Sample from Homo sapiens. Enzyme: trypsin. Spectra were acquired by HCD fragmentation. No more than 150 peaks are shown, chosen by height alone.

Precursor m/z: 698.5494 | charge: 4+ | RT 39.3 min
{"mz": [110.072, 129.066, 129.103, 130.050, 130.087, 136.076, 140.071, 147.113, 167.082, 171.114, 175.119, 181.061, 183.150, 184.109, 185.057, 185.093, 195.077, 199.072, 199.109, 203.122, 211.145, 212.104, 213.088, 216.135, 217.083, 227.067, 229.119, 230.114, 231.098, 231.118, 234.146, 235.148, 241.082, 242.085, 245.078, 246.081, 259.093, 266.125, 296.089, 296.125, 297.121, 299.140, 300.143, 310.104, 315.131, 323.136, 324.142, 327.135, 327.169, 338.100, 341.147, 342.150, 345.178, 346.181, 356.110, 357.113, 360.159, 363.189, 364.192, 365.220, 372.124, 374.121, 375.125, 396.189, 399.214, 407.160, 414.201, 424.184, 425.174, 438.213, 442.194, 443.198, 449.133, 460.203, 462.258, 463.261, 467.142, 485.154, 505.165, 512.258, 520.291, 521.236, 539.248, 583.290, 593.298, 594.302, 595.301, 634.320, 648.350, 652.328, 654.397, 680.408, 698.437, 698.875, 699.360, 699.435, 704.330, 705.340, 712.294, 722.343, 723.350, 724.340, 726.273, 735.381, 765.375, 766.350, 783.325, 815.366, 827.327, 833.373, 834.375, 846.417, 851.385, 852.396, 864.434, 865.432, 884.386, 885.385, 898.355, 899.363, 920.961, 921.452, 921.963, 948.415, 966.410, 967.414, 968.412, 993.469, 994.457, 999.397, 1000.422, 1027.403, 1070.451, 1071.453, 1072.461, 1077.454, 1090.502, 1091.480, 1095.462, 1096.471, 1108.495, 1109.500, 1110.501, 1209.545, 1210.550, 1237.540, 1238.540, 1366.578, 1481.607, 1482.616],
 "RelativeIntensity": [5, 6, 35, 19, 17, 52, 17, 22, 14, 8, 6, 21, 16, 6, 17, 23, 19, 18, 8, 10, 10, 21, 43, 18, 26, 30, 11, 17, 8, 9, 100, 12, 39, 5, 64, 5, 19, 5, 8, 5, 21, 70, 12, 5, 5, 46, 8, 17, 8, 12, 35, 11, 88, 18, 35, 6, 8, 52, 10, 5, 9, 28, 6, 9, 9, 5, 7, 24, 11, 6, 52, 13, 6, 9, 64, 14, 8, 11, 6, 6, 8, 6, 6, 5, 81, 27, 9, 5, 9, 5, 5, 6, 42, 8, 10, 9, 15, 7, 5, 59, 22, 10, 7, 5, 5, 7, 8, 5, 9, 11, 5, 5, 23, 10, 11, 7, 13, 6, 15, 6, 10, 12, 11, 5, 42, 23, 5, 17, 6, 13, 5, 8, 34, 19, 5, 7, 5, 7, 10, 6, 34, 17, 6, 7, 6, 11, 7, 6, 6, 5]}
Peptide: ETQTPLATHQSEEDEEDEEMVESK (prob. 0.90)
Theoretical neutral mass: 2790.1662 Da; Share of listed intensity explained: 58%; Bonds covered: 11 of 23; Source protein: Cytoplasmic dynein 1 intermediate chain 1 (DYNC1I1, O14576); Order not shown by the fragments: E1-T2, Q3-T4, P5-E15
What each peak is:
234.146 → y2
345.178 → y3-H2O
593.298 → y5
245.078 → internal ED
462.258 → y4
722.343 → y6
363.189 → y3
442.194 → b4-H2O
213.088 → b2-H2O
966.410 → y8
241.082 → internal EE-H2O
356.110 → internal EED-H2O
129.103 → y1-H2O
341.147 → b3-H2O
227.067 → internal ED-H2O
374.121 → internal EED
594.302 → y5 M+1
217.083 → internal SE
967.414 → y8 M+1
851.385 → y7
147.113 → y1
723.350 → y6 M+1
212.104 → internal TQ-H2O
259.093 → internal EE
346.181 → y3-H2O M+1
216.135 → y2-H2O
199.072 → internal SE-H2O
230.114 → internal TQ
130.087 → y1-NH3
183.150 → internal PL-CO
704.330 → y6-H2O
463.261 → y4 M+1
443.198 → b4-H2O M+1
235.148 → y2 M+1
833.373 → y7-H2O
229.119 → internal VE
342.150 → internal EMV-H2O
364.192 → y3 M+1
1095.462 → y9
203.122 → internal MV-CO
211.145 → internal PL
648.350 → internal PLATHQ
595.301 → y5 M+2
231.118 → internal MV
460.203 → b4
520.291 → internal PLATH
360.159 → internal EMV
327.169 → internal QTP
231.098 → b2
171.114 → internal TP-CO
199.109 → internal TP
726.273 → y12-NH3 2+
539.248 → b5-H2O
505.165 → internal DEEM
438.213 → internal ATHQ
357.113 → internal EED-H2O M+1
1096.471 → y9 M+1
375.125 → internal EED M+1
968.412 → y8 M+2
242.085 → internal EE-H2O M+1
266.125 → internal HQ
246.081 → internal ED M+1
652.328 → b6-H2O
110.072 → immonium H
834.375 → y7-H2O M+1